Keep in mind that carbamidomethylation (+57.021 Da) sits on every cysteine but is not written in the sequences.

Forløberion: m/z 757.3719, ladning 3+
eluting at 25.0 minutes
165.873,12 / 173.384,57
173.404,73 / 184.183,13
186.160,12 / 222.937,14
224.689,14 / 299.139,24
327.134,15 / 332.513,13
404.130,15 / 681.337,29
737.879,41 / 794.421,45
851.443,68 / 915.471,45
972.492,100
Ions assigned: y12(2+) = 681.337, y13(2+) = 737.879, y14(2+) = 794.421, y15(2+) = 851.443, y16(2+) = 915.471, y17(2+) = 972.492, b2 = 327.134, a2 = 299.139
Best match: YYNQNLITTNTSCAPTRPR (strong)
Modified residues: only the fixed ones
Backbone bonds with an ion: 6 of 18
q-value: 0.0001
Protein match: Hyaluronan synthase (hyaD1, A0A0D8FVD0)
Taxon: Ferrimicrobium acidiphilum
Measured neutral mass: 2269.094 Da
Residues the ladder does not order: T8-R19

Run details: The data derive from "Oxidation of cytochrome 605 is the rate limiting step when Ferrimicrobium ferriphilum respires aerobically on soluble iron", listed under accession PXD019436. The sample was taken from Ferrimicrobium acidiphilum DSM 19497. The sample was digested using trypsin. Instrument used: Orbitrap Fusion. Fragmentation used: HCD.